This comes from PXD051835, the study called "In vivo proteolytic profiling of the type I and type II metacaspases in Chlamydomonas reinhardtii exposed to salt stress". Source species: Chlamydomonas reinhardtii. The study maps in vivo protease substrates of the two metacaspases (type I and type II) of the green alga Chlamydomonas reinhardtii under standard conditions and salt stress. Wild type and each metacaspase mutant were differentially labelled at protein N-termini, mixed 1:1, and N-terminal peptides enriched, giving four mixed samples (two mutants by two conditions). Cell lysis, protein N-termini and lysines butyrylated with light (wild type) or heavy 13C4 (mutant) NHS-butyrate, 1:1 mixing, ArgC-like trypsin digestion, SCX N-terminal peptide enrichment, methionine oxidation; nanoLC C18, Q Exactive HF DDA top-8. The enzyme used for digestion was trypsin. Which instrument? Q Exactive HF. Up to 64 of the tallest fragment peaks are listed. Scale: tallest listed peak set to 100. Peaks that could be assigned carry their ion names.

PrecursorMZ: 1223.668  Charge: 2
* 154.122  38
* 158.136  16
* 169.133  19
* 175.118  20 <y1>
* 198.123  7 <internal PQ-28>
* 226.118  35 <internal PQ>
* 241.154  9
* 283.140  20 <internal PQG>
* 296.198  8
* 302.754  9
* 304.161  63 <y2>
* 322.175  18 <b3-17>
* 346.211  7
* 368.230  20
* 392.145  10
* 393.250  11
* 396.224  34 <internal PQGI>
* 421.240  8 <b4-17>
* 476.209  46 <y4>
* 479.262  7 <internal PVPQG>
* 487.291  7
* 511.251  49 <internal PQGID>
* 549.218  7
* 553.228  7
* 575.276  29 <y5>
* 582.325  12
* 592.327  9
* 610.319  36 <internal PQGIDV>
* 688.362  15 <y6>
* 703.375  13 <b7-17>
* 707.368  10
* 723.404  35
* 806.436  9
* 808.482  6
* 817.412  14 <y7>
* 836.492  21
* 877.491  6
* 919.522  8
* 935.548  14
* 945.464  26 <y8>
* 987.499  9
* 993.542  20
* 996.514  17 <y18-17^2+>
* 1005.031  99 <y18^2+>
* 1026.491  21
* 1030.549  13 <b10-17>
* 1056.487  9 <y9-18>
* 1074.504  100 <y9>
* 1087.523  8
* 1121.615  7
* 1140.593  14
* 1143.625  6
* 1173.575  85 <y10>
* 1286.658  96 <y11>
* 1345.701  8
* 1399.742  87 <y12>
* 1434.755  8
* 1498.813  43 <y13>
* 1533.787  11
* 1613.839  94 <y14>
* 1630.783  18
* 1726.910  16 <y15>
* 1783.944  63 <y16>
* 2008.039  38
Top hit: QIPVPQGIDVLLVEQEIVGDER
Assignment confidence: 99%
Modifications: none
Residues whose order the peaks leave open: Q1-V4, P5-Q6, G19-D20